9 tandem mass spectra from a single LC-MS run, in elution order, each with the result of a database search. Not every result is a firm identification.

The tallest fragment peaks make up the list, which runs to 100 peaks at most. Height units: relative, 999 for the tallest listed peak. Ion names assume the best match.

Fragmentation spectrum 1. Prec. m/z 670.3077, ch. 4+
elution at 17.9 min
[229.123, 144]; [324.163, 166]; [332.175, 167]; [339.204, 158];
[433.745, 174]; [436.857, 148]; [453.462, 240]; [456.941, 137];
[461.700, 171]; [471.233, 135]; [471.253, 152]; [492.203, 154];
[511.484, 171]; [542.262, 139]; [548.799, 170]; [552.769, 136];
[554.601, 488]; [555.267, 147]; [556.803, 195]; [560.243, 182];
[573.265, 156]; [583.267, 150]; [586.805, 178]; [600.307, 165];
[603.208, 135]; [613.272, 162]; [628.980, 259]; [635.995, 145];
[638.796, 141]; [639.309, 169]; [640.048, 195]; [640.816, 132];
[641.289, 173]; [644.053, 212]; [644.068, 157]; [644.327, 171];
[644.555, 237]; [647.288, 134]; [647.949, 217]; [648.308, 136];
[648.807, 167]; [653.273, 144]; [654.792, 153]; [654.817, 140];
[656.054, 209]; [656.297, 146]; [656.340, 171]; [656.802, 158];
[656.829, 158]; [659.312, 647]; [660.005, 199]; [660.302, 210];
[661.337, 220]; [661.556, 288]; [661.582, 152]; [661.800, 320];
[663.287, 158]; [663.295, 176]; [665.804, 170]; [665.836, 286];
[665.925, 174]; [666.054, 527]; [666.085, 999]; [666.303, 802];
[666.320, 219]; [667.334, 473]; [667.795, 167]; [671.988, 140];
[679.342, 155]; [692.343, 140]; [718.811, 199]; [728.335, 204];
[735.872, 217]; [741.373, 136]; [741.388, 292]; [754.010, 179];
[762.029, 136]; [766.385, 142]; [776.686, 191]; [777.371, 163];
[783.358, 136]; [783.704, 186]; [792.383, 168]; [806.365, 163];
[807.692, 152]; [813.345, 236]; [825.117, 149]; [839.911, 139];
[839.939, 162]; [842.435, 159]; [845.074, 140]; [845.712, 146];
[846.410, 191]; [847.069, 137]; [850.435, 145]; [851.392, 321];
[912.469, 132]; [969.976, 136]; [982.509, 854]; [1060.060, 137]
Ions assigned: none made
Potential peptides: unidentified
Precursor neutral mass: 2677.202 Da

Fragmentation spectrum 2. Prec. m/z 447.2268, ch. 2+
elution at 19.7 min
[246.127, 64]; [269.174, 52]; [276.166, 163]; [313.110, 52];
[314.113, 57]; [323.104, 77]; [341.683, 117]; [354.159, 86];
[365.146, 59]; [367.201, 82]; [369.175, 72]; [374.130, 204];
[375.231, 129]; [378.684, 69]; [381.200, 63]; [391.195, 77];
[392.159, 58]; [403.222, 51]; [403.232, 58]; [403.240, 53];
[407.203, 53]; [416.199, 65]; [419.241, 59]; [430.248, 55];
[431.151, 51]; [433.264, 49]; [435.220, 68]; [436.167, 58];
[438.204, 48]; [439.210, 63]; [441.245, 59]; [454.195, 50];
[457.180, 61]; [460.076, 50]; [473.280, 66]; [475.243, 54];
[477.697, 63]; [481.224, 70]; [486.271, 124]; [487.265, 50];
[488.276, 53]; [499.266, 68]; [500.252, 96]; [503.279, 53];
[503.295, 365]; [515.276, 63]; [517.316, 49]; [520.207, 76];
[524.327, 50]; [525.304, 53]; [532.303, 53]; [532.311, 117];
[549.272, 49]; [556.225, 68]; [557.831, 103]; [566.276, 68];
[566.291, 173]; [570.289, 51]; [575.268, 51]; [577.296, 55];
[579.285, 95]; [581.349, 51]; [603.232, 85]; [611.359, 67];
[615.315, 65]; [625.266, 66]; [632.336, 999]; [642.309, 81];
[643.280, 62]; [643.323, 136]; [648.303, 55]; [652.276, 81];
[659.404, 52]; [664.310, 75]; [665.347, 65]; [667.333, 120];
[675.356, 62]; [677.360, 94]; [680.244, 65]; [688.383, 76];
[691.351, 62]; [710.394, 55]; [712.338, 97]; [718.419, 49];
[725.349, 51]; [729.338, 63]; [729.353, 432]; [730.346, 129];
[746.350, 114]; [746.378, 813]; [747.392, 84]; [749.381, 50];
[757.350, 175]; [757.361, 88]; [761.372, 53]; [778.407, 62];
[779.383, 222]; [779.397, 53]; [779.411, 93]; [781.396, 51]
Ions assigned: 276.166 y2, 375.231 y3, 503.295 y4, 632.336 y5, 746.378 y6, 486.271 y4-NH3, 615.315 y5-NH3, 729.353 y6-NH3, 374.130 b3-NH3
Potential peptides:
1. FNEQVTR, fairly confident
Protein: D-amino acid dehydrogenase (NEF87_004804, A0ABY6HYB0)
Precursor neutral mass: 892.439 Da

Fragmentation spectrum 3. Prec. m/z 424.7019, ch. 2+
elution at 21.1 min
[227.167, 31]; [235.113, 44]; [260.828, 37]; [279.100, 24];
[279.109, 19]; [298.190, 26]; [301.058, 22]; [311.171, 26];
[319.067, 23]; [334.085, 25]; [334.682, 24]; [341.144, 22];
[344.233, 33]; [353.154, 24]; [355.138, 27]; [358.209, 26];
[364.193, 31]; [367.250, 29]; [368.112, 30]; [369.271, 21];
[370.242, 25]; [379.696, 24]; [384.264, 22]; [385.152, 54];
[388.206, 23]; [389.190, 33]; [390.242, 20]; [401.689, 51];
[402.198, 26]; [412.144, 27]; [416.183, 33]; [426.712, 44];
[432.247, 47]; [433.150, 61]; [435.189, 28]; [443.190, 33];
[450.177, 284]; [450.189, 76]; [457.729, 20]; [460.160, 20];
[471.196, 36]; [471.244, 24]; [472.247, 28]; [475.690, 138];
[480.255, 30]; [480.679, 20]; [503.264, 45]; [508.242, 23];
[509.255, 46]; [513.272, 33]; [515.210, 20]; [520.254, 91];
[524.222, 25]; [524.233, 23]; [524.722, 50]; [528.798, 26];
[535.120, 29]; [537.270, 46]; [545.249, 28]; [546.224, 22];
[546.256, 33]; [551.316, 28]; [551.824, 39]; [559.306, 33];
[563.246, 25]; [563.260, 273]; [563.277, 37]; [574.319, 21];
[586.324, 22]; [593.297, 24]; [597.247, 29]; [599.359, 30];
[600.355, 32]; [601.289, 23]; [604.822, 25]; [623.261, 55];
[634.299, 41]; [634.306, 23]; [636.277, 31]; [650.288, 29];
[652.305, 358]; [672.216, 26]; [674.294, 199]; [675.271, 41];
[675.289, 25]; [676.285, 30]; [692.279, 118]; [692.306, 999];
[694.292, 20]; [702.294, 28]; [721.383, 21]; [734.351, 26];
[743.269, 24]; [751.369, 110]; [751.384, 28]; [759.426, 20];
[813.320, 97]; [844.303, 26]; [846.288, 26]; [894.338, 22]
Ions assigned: 450.177 y3, 563.260 y4, 692.306 y5, 674.294 b6, 433.150 y3-NH3, 545.249 y4-H2O, 546.224 y4-NH3, 675.271 y5-NH3, 416.183 precursor-NH3^2+
Potential peptides:
1. GVELC(cam)DR, leaning
Precursor neutral mass: 847.389 Da

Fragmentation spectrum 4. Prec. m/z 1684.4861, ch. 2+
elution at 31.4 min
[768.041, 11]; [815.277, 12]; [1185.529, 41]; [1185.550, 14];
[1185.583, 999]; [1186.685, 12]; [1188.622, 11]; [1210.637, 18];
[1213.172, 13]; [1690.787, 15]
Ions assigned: none made
Potential peptides: no reliable match
Precursor neutral mass: 3366.958 Da

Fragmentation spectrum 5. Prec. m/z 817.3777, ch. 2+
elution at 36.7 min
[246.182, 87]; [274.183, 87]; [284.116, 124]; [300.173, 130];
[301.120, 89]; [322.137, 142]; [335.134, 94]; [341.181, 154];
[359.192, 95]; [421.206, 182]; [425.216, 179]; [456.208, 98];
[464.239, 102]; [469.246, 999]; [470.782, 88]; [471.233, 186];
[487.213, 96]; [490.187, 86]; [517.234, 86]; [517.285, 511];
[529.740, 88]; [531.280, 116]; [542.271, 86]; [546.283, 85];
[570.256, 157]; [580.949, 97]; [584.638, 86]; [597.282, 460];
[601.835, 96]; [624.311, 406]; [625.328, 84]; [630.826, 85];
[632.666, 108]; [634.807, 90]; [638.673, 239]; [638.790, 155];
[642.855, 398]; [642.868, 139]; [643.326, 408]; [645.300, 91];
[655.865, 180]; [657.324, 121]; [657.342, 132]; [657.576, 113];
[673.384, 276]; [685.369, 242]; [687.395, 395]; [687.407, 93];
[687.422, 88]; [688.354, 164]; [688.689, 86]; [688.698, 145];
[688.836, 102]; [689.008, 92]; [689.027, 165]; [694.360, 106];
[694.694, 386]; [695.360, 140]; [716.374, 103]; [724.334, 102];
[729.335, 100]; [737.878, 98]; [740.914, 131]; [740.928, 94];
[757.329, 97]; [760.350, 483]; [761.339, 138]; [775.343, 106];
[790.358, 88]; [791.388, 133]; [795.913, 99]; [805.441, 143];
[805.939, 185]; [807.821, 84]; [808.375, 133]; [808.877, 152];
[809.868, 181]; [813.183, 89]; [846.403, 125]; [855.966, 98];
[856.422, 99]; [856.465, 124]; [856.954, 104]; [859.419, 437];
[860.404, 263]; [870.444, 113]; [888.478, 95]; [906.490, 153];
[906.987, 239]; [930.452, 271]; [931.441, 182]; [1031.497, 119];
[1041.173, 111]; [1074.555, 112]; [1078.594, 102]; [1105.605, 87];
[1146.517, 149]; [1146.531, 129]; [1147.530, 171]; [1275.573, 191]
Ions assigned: none made
Potential peptides: unidentified
Precursor neutral mass: 1632.741 Da

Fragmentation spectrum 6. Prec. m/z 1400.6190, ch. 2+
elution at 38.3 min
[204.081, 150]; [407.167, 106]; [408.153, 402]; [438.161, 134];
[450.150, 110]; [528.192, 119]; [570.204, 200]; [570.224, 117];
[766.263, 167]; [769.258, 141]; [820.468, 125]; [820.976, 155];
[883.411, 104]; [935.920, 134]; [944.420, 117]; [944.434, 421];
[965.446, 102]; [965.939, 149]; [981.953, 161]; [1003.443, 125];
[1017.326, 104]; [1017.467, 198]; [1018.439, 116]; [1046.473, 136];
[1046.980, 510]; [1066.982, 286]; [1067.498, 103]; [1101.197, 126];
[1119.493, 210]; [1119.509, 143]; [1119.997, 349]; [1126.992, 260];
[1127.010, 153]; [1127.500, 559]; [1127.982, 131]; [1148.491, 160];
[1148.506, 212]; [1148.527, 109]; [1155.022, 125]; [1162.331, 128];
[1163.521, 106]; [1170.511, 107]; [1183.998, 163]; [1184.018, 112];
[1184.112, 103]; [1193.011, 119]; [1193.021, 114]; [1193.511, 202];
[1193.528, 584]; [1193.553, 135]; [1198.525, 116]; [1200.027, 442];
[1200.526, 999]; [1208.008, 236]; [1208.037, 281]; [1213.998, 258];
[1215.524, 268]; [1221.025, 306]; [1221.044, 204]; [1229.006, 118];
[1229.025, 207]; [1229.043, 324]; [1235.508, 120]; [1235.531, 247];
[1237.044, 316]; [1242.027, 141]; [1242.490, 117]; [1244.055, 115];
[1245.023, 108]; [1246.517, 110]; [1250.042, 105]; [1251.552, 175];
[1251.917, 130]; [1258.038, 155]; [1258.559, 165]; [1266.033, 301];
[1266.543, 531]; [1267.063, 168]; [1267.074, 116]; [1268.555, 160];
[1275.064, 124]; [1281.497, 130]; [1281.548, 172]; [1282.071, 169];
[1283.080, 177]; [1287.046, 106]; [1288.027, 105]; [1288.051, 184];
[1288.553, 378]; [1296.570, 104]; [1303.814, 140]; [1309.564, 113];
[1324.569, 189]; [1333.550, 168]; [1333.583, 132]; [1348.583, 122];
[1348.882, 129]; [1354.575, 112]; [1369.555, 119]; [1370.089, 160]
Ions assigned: none made
Potential peptides: no peptide assigned
Precursor neutral mass: 2799.223 Da

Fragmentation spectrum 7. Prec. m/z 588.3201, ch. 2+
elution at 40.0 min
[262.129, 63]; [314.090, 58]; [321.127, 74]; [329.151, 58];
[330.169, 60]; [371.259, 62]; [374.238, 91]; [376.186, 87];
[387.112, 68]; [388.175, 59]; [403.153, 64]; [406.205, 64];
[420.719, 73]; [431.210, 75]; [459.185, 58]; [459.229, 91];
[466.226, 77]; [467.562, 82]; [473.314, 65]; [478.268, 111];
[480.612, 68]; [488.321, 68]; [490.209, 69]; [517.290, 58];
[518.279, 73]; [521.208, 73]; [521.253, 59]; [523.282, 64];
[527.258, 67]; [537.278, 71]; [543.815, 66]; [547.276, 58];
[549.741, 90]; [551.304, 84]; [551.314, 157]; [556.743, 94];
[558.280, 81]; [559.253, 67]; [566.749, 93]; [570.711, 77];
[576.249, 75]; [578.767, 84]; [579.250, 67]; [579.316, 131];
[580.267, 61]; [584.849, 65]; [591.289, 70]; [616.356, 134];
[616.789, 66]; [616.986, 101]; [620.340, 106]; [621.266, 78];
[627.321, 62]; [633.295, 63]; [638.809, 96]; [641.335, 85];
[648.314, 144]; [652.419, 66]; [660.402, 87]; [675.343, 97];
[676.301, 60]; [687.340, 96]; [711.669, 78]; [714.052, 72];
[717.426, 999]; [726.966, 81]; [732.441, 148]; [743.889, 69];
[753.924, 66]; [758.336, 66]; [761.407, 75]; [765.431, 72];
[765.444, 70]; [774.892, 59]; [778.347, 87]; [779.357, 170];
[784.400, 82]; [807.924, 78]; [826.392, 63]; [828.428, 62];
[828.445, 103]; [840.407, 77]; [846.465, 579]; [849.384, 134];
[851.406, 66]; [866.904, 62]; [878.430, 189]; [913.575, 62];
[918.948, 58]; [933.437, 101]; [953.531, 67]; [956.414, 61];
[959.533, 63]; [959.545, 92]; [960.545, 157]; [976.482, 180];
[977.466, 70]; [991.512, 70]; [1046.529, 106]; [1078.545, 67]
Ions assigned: 488.321 y4, 660.402 y6, 717.426 y7, 846.465 y8, 959.545 y9, 330.169 b3, 828.445 y8-H2O, 579.316 precursor-H2O^2+
Potential peptides:
1. TDIEGATSILR, leaning
Precursor neutral mass: 1174.626 Da

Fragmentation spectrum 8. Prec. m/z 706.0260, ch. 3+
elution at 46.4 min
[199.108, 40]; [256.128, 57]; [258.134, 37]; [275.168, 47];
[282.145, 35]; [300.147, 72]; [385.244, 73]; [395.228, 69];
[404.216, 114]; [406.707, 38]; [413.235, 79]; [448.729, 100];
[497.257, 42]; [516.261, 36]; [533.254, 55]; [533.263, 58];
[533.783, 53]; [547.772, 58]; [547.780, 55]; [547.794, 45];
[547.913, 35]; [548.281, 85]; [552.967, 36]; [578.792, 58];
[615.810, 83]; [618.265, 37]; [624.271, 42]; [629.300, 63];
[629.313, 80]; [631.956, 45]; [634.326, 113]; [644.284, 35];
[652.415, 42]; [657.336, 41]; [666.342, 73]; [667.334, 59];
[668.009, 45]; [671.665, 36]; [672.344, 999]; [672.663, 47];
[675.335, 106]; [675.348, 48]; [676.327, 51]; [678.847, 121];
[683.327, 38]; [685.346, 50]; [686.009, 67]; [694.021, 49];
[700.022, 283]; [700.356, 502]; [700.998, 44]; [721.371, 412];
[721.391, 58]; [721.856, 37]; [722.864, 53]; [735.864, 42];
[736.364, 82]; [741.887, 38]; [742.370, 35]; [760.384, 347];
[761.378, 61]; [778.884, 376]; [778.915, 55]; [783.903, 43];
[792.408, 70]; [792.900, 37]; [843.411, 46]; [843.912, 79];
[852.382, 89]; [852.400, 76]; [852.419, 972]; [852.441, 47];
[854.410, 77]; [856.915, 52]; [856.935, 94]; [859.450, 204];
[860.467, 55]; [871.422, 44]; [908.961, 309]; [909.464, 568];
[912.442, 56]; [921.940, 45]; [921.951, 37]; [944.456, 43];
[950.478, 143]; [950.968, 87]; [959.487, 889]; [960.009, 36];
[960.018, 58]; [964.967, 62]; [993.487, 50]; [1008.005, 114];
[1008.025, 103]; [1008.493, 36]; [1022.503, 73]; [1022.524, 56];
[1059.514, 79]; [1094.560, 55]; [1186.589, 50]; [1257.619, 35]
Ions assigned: none made
Potential peptides: no reliable match
Precursor neutral mass: 2115.056 Da

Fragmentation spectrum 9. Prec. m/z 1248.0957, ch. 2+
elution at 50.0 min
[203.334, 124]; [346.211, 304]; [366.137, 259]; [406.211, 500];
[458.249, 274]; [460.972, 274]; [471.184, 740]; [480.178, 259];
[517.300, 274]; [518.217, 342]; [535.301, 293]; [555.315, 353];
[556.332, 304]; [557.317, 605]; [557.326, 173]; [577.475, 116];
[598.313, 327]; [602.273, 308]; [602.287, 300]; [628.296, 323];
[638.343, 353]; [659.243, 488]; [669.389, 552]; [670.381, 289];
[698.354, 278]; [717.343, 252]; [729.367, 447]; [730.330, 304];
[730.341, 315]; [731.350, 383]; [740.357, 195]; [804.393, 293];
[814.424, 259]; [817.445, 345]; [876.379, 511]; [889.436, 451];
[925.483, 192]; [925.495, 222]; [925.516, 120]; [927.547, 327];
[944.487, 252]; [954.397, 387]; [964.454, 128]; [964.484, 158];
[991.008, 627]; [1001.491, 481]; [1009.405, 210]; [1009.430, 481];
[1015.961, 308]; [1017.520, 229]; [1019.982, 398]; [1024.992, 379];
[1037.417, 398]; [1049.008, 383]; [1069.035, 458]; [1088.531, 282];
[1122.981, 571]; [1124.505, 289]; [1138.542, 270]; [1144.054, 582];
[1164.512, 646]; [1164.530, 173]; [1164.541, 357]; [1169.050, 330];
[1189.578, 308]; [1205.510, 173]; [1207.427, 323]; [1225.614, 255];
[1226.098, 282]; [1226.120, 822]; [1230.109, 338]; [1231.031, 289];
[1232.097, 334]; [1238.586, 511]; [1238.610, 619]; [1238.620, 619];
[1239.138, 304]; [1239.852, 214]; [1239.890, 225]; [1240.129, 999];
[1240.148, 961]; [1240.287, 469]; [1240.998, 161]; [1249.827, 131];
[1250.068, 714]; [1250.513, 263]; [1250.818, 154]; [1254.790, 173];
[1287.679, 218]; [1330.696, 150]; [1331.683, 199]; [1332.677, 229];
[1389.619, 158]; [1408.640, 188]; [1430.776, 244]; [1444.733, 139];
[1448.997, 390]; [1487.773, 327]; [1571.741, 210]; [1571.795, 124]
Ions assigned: none made
Potential peptides: no reliable match
Precursor neutral mass: 2494.177 Da

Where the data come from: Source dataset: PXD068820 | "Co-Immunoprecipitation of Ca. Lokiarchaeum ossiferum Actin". Material from Candidatus Lokiarchaeum ossiferum was analysed. Sample details: material: formaldehyde-crosslinked cell lysate; treatment: IgG beads (control); extract: immunoprecipitation, on-bead digest. Peptides were produced with trypsin as the protease. Mass spectrometer used: timsTOF HT.